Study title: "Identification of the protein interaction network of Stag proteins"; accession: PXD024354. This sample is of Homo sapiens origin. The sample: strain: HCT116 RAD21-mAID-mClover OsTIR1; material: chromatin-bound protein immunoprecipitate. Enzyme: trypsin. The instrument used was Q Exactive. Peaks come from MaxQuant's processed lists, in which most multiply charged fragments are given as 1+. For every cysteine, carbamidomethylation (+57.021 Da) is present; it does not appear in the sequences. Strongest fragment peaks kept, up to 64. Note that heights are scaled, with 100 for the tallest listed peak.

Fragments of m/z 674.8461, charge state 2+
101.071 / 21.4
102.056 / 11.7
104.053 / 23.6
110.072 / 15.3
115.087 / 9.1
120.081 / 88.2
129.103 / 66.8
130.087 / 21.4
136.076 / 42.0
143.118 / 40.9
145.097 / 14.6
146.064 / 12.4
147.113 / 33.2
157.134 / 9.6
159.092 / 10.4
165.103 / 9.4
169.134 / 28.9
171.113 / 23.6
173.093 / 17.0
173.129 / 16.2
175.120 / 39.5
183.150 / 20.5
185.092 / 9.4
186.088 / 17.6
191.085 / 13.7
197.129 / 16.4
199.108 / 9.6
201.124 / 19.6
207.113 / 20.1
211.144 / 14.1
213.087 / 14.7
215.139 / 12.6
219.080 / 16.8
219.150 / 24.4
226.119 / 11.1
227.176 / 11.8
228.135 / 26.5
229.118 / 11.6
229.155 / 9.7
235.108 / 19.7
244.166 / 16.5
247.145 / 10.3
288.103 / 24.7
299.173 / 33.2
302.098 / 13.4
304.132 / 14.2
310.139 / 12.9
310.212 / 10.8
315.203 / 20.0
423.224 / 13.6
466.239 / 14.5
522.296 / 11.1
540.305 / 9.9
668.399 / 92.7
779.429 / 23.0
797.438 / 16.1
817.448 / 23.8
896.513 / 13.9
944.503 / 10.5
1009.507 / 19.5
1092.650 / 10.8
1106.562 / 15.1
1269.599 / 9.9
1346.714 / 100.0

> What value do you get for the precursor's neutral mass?
Mass (neutral) 1347.678 Da, computed as (m/z − 1.00728) × 2.

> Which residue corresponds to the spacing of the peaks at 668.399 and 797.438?
Here the gap is 129.039, a match for glutamate (E) with its residue mass of 129.043.

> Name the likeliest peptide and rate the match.
MSSFVEPPDIVK [firm]

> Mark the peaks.
y6 = 668.399 | F immonium = 120.081 | y1-18 = 129.103 | y1 = 147.113 | b3-18 = 288.103 | M immonium = 104.053 | y7-18 = 779.429 | y1-17 = 130.087 | b2 = 219.080 | y7 = 797.438 | y8 = 896.513 | a2 = 191.085 | internal VEPP = 423.224 | internal PPD = 310.139 | E immonium = 102.056 | y9(2+) = 522.296 | y2-17 = 229.155

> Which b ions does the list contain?
b2.

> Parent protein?
Lysine-specific demethylase PHF2 (PHF2, O75151), residues 202 to 213.

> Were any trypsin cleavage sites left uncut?
Count: 0.